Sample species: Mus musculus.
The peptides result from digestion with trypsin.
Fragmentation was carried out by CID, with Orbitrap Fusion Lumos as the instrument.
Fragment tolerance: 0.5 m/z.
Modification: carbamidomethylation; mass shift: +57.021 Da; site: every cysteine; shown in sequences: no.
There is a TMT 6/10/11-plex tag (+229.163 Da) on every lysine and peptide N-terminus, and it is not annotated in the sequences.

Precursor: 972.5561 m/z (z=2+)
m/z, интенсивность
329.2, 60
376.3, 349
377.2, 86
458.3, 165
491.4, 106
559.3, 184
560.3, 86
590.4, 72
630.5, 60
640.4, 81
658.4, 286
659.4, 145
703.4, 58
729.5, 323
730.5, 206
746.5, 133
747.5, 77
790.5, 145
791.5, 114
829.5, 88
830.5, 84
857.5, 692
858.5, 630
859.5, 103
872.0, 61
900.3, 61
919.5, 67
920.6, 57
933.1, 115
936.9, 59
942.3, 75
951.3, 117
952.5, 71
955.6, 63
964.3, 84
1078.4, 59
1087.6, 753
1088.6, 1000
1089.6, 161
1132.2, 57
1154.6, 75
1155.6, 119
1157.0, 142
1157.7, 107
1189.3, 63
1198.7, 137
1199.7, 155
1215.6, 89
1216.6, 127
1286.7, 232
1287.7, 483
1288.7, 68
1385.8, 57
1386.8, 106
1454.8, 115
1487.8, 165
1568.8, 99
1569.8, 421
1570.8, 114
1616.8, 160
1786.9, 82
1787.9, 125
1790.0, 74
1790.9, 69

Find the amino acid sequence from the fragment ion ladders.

The uncharged mass of the precursor at m/z 972.5561 (2+) is 1943.098 Da.

y ions, from the C-terminus, starting at water plus a proton (19.018):
y1 376.3: +357.3 = K(+229.16)
y2 491.4: +115.1 = D
y3 590.4: +99.0 = V
y4 703.4: +113.0 = L/I
y5 790.5: +87.1 = S
y6 919.5: +129.0 = E
y8 1087.6: +168.1 = possibly A + P
y9 1215.6: +128.0 = Q
y10 1286.7: +71.1 = A
y11 1385.8: +99.1 = V
Gap between the last y ion and the whole peptide (MH+): 558.3 = a gap, left open

From a start of one proton (1.007), the b ions read from the N-terminal end:
b1 329.2: +328.2 = V with the terminal +229.16
b2 458.3: +129.1 = E
b3 559.3: +101.0 = T
b4 658.4: +99.1 = V
b5 729.5: +71.1 = A
b6 857.5: +128.0 = Q
b? 1154.6: +297.1 = possibly C(+57.02) + H
b? 1568.8: +414.2 = possibly G + K(+229.16)
Final b -> MH+ less water: 357.3 = K(+229.16)

Putting the steps together: VETVAQ(168.1 Da)ESLVDK. This is not a full sequence. Any L could be I.

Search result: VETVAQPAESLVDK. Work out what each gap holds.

168.1: PA, 168.090 by calculation
Whole peptide: calculated 1943.098 Da, measured 1943.098.

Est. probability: 99%
Interpreted peaks:
y(8)	1087.6
b(6)	857.5
y(1)	376.3
b(5)	729.5
b(4)	658.4
y(10)	1286.7
b(3)	559.3
b(2)	458.3
y(5)	790.5
b(4) isotope	659.4
y(9)-NH3	1198.7
y(2)	491.4
b(13)	1568.8
y(9)	1215.6
a(6)	829.5
b(3) isotope	560.3
y(1) isotope	377.2
b(4)-H2O	640.4
b(9)	1154.6
y(3)	590.4
y(6)	919.5
a(4)	630.5
b(1)	329.2
y(4)	703.4
y(11)	1385.8